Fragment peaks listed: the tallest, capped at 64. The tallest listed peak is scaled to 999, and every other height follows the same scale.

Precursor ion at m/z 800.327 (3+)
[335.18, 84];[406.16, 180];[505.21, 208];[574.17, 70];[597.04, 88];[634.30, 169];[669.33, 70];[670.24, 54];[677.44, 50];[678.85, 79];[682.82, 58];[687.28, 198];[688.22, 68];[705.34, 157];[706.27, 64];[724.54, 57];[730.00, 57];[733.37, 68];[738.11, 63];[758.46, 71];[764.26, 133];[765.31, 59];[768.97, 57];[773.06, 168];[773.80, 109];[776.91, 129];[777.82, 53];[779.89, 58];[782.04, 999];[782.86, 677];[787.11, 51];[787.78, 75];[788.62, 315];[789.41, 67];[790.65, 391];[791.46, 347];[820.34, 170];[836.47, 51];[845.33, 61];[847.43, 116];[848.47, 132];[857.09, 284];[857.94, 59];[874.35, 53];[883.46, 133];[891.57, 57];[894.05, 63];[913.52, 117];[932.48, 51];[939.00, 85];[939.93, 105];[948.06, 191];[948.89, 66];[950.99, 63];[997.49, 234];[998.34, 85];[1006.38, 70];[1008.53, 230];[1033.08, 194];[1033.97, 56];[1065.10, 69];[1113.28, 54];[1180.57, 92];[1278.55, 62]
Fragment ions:
| m/z | ion |
|---|---|
| 790.65 | b15²⁺ |
| 857.09 | y15²⁺ |
| 997.49 | b19²⁺ |
| 505.21 | y4 |
| 687.28 | b7 |
| 1033.08 | b20²⁺ |
| 948.06 | b18²⁺ |
| 406.16 | y3 |
| 820.34 | y7 |
| 634.30 | y5 |
| 705.34 | y6 |
| 883.46 | b17²⁺ |
| 776.91 | y14²⁺ |
| 913.52 | y16²⁺ |
| 847.43 | b8 |
| 939.93 | y17-H2O²⁺ |
| 939.00 | b18-H2O²⁺ |
| 335.18 | y2 |
| 574.17 | b6 |
| 669.33 | b7-H2O |
| 1006.38 | y9 |
| 688.22 | b7 isotope |
| 733.37 | y13²⁺ |
| 706.27 | y6 isotope |
| 1278.55 | b12 |
| 682.82 | y12²⁺ |
Proposed sequence: DGSWGAIC[Carbamidomethyl]STGWDDADAEVAC[Carbamidomethyl]R - high
Modifications: carbamidomethylation on C8 and carbamidomethylation on C21
Formula: C98H143N29O38S2
Theoretical neutral mass: 2397.9590 Da
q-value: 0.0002
Protein: SRCR domain-containing protein (CHLRE_02g099350v5, A0A2K3E279)
Observed mass: 2397.959 Da

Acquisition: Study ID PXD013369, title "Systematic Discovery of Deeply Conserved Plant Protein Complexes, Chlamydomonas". The sample was sourced from Chlamydomonas reinhardtii. Conditions of this sample: run type: fraction series; strain: UTEX 2337 (cell wall-less); material: whole cells; extract: nuclear extract (CelLytic PN kit); method: size exclusion fractionation (BioSep-SEC-s4000), Orbitrap Fusion; fraction: 14. Proteolysis: trypsin. The fragment scans are low resolution (about ±0.5 m/z).